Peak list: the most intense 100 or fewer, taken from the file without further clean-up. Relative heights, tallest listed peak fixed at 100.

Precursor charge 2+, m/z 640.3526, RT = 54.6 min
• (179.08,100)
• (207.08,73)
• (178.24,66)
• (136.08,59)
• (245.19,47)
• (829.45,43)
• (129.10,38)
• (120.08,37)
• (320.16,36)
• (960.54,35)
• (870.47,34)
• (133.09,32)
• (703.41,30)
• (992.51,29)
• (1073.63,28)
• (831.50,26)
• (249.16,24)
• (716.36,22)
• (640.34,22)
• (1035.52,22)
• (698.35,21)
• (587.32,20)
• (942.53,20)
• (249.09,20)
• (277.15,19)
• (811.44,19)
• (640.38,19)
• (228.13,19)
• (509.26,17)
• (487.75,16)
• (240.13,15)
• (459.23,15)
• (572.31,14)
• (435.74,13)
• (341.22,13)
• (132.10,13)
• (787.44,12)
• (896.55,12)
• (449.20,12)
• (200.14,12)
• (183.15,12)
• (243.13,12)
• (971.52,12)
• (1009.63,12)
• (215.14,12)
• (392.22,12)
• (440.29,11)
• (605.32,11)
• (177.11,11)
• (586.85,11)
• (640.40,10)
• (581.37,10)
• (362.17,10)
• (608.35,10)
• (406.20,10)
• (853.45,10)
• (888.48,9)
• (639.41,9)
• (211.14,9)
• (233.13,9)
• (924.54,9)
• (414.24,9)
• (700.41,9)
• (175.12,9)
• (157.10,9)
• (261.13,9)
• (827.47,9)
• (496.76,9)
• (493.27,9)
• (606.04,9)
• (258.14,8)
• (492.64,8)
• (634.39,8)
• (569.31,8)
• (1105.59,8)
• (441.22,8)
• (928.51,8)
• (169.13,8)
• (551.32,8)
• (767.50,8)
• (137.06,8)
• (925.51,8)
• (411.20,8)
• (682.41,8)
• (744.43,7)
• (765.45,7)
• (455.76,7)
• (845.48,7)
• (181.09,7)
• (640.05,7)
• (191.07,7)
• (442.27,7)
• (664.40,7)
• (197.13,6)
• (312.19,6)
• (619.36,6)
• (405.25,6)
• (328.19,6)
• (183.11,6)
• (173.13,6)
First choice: [Carbamyl]-YLEKPITM[Oxidation]LL [0.90]
Modifications: carbamylation on the N-terminus and oxidation on M8 | Elemental formula: C59H98N12O17S | Error: +1.0 ppm | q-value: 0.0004 | Protein's organism: Homo sapiens | Order taken from the database: P5-I6
Labelled peaks: 179.08 [a1] | 207.08 [b1] | 136.08 [Y immonium] | 245.19 [y2] | 320.16 [b2] | 960.54 [y8] | 870.47 [b7-H2O] | 703.41 [y6] | 1073.63 [y9] | 831.50 [y7] | 1035.52 [b8] | 942.53 [y8-H2O] | 509.26 [b8-H2O++] | 459.23 [PITM[Oxidation] internal] | 572.31 [PITM[Oxidation]L internal] | 435.74 [b7-H2O++] | 132.10 [y1] | 787.44 [b6] | 896.55 [y8-CH4SO] | 449.20 [b3] | 971.52 [b8-CH4SO] | 1009.63 [y9-CH4SO] | 392.22 [y3] | 440.29 [KPIT internal] | 362.17 [ITM[Oxidation] internal] | 608.35 [p-CH4SO++] | 888.48 [b7] | 639.41 [y6-CH4SO] | 493.27 [y4] | 767.50 [y7-CH4SO] | 312.19 [PIT internal]

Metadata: Species of origin: Homo sapiens. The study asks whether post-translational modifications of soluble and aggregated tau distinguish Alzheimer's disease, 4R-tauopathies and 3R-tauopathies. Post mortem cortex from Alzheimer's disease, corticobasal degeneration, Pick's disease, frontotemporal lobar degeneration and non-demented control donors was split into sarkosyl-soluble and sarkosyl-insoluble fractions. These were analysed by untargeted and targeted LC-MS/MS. Conditions of this sample: material: post mortem brain cortex. Proteolytic enzyme: trypsin. These are HCD spectra acquired on Orbitrap Fusion Lumos.